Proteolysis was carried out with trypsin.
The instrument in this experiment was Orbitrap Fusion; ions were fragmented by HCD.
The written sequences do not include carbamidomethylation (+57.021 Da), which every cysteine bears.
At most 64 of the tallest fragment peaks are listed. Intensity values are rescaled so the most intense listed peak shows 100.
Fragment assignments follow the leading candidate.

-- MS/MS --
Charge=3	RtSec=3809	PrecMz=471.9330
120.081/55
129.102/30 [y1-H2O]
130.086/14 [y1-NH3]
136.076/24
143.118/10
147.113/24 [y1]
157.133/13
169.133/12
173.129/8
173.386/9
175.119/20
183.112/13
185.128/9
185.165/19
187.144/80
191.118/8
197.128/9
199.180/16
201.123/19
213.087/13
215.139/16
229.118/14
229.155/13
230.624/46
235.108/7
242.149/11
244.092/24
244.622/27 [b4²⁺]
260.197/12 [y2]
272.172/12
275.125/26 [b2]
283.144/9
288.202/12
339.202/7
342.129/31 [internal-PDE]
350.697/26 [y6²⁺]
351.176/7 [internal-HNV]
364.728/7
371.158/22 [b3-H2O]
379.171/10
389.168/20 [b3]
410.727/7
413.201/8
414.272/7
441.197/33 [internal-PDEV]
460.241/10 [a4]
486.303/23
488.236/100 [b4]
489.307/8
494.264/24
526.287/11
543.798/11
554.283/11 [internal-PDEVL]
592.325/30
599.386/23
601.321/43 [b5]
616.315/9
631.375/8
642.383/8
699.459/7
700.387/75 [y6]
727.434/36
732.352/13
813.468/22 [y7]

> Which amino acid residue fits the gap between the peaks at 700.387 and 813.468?
Spacing 113.081 -> leucine or isoleucine (L/I), residue mass 113.084.

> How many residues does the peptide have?
12 residues in total.

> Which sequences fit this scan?
HHNVILPDEVLK, very high

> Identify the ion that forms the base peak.
m/z: 488.236 | Ion: b4 | Description: the first 4 residues (HHNV), charge 1+

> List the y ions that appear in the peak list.
y1, y2, y6 and y7.

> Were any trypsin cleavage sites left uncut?
No missed cleavages.

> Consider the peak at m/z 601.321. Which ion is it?
The annotation at m/z 601.321 is b5, which stands for the first 5 residues (HHNVI), charge 1+.